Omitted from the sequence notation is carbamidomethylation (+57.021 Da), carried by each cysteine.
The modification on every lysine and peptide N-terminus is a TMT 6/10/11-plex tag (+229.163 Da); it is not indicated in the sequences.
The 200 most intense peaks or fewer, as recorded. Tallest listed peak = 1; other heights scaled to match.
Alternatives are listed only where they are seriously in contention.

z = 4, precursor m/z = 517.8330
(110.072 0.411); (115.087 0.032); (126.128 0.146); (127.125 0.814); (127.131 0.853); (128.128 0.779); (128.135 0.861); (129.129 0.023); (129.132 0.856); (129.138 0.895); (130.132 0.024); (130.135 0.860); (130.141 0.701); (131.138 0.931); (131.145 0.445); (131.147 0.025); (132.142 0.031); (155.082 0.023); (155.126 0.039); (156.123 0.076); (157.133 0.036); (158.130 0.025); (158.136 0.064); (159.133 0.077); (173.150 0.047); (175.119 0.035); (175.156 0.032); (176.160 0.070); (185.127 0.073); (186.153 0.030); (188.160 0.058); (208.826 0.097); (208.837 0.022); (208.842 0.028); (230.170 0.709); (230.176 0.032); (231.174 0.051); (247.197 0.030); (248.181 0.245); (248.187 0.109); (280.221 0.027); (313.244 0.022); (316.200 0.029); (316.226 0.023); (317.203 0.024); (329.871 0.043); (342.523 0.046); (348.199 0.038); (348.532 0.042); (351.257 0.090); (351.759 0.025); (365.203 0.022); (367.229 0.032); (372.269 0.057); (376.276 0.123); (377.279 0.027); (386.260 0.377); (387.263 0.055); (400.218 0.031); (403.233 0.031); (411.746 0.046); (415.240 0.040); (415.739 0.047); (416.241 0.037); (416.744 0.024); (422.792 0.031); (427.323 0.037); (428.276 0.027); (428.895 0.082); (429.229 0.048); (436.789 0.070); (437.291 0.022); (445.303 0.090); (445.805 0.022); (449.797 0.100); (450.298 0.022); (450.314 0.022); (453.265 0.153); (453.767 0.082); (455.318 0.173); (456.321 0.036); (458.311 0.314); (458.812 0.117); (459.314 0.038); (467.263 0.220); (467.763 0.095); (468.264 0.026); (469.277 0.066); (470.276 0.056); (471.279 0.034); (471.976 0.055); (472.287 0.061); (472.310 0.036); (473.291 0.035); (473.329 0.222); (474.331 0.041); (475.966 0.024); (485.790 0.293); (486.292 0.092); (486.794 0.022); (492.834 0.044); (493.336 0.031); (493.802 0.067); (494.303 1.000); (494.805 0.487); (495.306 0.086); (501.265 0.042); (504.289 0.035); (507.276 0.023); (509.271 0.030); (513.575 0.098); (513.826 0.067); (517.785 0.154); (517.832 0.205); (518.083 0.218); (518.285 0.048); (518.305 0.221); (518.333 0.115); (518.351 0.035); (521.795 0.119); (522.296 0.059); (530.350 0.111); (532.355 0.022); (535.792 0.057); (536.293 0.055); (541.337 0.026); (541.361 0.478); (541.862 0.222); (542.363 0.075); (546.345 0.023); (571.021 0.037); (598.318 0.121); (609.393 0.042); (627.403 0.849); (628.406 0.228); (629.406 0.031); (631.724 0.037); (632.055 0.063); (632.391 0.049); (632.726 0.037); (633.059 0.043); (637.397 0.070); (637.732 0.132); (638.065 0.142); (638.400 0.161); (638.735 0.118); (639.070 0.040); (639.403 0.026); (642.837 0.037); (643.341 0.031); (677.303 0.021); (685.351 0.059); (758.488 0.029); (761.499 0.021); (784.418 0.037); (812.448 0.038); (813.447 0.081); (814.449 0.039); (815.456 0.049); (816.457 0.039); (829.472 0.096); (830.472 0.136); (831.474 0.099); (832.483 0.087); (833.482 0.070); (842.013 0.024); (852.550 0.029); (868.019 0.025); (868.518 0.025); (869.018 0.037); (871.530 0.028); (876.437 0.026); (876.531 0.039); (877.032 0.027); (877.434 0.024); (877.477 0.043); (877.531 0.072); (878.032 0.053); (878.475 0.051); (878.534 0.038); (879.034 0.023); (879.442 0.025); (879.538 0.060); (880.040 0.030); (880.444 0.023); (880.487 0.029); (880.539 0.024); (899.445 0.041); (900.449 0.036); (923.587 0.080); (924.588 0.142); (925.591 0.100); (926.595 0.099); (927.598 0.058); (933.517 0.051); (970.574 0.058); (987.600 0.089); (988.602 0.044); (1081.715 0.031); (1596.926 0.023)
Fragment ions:
m/z 376.276: y1
m/z 473.329: y2
m/z 530.350: y3
m/z 627.403: y4
m/z 492.834: y5^2
m/z 1081.715: y6
m/z 541.361: y6^2
m/z 372.269: b2^2
m/z 436.789: b3^2
m/z 987.600: b4
m/z 494.303: b4^2
m/z 329.871: b4^3
m/z 455.318: y2-H2O
m/z 609.393: y4-H2O
m/z 428.276: b3-NH3^2
m/z 970.574: b4-NH3
m/z 485.790: b4-NH3^2
m/z 513.575: p-NH3^4
m/z 517.832: p^4
m/z 230.170: tag ion
m/z 126.128: tag reporter
m/z 127.125: tag reporter
m/z 127.131: tag reporter
m/z 128.128: tag reporter
m/z 128.135: tag reporter
m/z 129.129: tag reporter
m/z 129.132: tag reporter
m/z 129.138: tag reporter
m/z 130.132: tag reporter
m/z 130.135: tag reporter
m/z 130.141: tag reporter
m/z 131.138: tag reporter
m/z 131.145: tag reporter
m/z 131.147: tag reporter
m/z 132.142: tag reporter M+1
m/z 231.174: tag ion M+1
m/z 377.279: y1 M+1
m/z 437.291: b3^2 M+1
m/z 456.321: y2-H2O M+1
m/z 474.331: y2 M+1
m/z 486.292: b4-NH3^2 M+1
m/z 486.794: b4-NH3^2 M+2
m/z 493.336: y5^2 M+1
m/z 494.805: b4^2 M+1
m/z 495.306: b4^2 M+2
m/z 513.826: p-NH3^4 M+1
m/z 518.083: p^4 M+1
m/z 518.333: p^4 M+2
m/z 541.862: y6^2 M+1
m/z 542.363: y6^2 M+2
m/z 628.406: y4 M+1
m/z 629.406: y4 M+2
m/z 988.602: b4 M+1
Sequence: KREDPKPGPK (confidence 99%)
Theoretical neutral mass: 2067.2976 Da
Error: +2.6 ppm
Explained intensity: 62%
Protein's organism: Homo sapiens

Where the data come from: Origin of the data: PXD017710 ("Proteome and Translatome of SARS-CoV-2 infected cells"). Taxon: Homo sapiens. Sample details: run type: fraction series; material: cells; fraction: 6. The enzyme used for digestion was trypsin. Fragmentation by HCD; spectra measured on Q Exactive HF.